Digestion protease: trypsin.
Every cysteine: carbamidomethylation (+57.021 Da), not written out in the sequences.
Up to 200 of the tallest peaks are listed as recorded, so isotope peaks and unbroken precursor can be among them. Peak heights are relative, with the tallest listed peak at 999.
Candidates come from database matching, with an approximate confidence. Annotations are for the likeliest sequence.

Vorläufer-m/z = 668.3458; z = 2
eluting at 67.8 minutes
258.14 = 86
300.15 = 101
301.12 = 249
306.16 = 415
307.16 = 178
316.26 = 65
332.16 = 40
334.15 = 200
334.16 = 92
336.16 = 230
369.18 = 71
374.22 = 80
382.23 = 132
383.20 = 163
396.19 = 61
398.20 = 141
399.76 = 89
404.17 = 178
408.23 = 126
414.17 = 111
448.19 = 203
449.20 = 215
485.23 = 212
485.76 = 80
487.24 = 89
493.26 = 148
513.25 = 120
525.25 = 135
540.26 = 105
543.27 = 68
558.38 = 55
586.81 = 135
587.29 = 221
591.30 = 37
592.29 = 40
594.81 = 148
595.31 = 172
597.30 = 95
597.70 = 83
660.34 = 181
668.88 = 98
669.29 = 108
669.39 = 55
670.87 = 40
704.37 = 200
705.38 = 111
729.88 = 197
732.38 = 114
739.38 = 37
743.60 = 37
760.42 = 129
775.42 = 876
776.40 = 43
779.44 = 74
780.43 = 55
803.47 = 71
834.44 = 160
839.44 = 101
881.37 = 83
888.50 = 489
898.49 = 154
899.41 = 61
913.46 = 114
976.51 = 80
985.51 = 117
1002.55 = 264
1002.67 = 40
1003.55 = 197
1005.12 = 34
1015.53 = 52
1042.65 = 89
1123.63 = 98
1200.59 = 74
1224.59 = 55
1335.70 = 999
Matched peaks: 258.14 y2-H2O+ | 306.16 a2+ | 307.16 a2+ M+1 | 334.15 b2+ | 448.19 b3+ | 493.26 y9-NH3++ | 543.27 b4-H2O+ | 591.30 y5+ | 594.81 y10++ | 595.31 y10++ M+1 | 704.37 y6+ | 775.42 y7+ | 888.50 y8+ | 985.51 y9-NH3+ | 1002.55 y9+ | 1003.55 y9+ M+1 | 1335.70 p+
Peptide call: FWNLALDSIEK (confident)
Modified residues: none; Theoretical neutral mass: 1334.6871 Da; Error: -7.5 ppm; Intensity explained: 44%; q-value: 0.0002; Order not fixed by the main ion series: D7-K11